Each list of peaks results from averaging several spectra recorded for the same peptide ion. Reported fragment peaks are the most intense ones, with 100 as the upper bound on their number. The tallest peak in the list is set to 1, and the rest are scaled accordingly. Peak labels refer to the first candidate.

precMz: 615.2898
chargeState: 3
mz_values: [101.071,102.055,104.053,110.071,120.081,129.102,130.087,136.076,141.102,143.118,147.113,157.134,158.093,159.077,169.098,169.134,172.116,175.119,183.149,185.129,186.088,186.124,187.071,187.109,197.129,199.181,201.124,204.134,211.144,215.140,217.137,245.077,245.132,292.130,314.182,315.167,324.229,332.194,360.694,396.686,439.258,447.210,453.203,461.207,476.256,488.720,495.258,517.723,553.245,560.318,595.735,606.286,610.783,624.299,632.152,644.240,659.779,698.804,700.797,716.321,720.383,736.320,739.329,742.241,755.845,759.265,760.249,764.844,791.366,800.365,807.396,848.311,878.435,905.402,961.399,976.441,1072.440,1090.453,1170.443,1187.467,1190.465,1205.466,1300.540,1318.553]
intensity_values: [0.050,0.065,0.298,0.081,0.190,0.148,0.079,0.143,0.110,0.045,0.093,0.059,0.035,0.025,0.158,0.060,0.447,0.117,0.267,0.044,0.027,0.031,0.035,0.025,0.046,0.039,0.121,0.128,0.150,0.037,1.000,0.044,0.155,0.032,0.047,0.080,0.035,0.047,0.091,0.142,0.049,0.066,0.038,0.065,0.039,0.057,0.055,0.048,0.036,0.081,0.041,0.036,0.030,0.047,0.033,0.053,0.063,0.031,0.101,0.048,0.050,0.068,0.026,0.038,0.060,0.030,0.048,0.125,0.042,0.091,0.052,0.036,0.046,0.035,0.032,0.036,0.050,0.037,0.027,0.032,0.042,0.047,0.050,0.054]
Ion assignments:
147.113,y1 +K
204.134,y2 +G
332.194,y3 +Q
495.258,y4 +Y
624.299,y5 +E
739.329,y6 +D
1205.466,y10
1318.553,y11 +L
659.779,y11 2+
716.321,y12 2+ +I
764.844,y13 2+ +P
800.365,y14 2+ +A
245.132,b2 +MI
129.102,y1-H2O
130.087,y1-NH3
186.124,y2-H2O
187.109,y2-NH3
314.182,y3-H2O
315.167,y3-NH3
606.286,y5-H2O
396.686,y7-H2O 2+
1187.467,y10-H2O
1300.540,y11-H2O
755.845,y13-H2O 2+
791.366,y14-H2O 2+
217.137,a2
141.102,AP-CO internal
157.134,IA-CO internal
158.093,QG-CO internal
159.077,AD-CO internal
169.098,AP internal
183.149,PI-CO internal
185.129,IA internal
186.088,QG internal
187.071,AD internal
211.144,PI internal
245.077,DE internal
292.130,YQ internal
324.229,PIL internal
101.071,Q immonium
102.055,E immonium
104.053,M immonium
136.076,Y immonium
Top candidate: MIAPILDEIADEYQGK, carrying a potassium ion in place of a proton (+37.956 Da) at an undetermined site
Probability: 99%
Source protein: Thioredoxin 1 (trxA, P0AA25); Protein positions: 38-53; Taxon: Escherichia coli

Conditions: Biological source: Escherichia coli. Ions fragmented via HCD.